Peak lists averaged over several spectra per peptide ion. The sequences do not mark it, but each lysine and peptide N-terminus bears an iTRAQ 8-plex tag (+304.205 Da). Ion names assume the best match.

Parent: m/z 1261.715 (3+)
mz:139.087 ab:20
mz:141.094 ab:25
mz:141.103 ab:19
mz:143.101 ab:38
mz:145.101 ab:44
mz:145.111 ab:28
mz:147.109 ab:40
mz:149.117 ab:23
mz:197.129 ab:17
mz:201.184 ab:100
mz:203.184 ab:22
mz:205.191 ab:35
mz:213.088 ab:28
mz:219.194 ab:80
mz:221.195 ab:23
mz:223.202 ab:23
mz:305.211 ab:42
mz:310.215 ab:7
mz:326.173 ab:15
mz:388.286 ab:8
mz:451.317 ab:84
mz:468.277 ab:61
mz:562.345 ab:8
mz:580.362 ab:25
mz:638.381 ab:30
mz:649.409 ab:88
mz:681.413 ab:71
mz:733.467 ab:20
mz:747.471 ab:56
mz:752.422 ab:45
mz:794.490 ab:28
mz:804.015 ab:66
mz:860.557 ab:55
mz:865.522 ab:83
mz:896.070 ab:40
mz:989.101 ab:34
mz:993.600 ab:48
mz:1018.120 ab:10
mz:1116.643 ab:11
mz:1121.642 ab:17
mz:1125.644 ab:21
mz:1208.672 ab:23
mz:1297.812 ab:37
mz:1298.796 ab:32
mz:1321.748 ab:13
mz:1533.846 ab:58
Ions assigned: 451.317 y1; 580.362 y2; 681.413 y3; 794.490 y4; 993.600 y6; 1121.642 y7; 1208.672 y8; 1321.748 y9; 1533.846 y11; 468.277 b1; 638.381 b3; 752.422 b4; 865.522 b5; 1297.812 b6; 649.409 b6²⁺; 747.471 b8²⁺; 804.015 b9²⁺; 860.557 b10²⁺; 896.070 b11²⁺; 989.101 b13²⁺; 1125.644 b16²⁺; 562.345 y2-H2O; 1116.643 b16-H2O²⁺; 197.129 internal-PV; 213.088 internal-PD; 310.215 internal-PVI; 326.173 internal-PDL; 305.211 whole tag; 1298.796 b6 M+1
Top hit: YGLNIKPVILAADGSEPDLSQQALTEK, probability 99%
Modifications: only the fixed ones
Chemical formula: C148[13C]21H280N41[15N]3O52
Calculated monoisotopic mass: 3782.1234 Da
Cleavages seen: 19 of 26
Species: Escherichia coli
Residues whose order the peaks leave open: G2-L3, P7-V8, A12-D13, G14-E16, P17-D18, Q22-A23

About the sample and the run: Origin (species): Escherichia coli. Fragmentation type: HCD.